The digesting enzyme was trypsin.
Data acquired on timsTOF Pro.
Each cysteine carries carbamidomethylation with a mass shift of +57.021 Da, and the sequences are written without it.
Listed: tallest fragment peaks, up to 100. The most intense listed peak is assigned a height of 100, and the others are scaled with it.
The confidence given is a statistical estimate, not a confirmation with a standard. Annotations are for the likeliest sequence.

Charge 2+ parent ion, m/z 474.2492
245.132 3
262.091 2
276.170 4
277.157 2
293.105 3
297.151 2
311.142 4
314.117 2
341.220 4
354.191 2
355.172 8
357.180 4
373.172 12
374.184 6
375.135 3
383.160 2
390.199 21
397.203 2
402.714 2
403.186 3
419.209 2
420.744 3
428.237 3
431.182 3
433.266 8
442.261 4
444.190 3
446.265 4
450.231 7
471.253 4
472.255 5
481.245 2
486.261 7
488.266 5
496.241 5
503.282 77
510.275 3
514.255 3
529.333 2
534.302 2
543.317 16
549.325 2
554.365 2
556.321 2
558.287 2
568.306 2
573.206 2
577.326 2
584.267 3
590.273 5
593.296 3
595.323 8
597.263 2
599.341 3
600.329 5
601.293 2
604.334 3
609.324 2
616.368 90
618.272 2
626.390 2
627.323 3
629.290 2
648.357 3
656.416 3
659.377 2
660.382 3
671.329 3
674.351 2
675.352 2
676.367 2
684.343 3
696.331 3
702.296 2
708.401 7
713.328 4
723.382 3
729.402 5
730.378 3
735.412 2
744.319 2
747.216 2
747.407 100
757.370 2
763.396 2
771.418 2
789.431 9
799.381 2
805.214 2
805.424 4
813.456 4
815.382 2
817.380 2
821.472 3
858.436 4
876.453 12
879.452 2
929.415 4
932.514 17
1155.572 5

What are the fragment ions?
y6 747.407 | y5 616.368 | y4 503.282 | y3 390.199 | y7 876.453 | y3-NH3 373.172 | y4-NH3 486.261 | y6-H2O 729.402 | internal-LNE 357.180 | internal-LLN 341.220 | y7-H2O 858.436 | internal-ML 245.132 | y6-NH3 730.378 | y5-NH3 599.341 | b3-H2O 314.117

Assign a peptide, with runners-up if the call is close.
AEMLLNEK (99%)

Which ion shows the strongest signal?
For m/z 747.407, the assignment is y6: the last 6 residues (MLLNEK), charge 1+.

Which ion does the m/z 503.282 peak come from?
The peak at m/z 503.282 is the ion y4, which here means the last 4 residues (LNEK), charge 1+.

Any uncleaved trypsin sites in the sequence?
None were missed.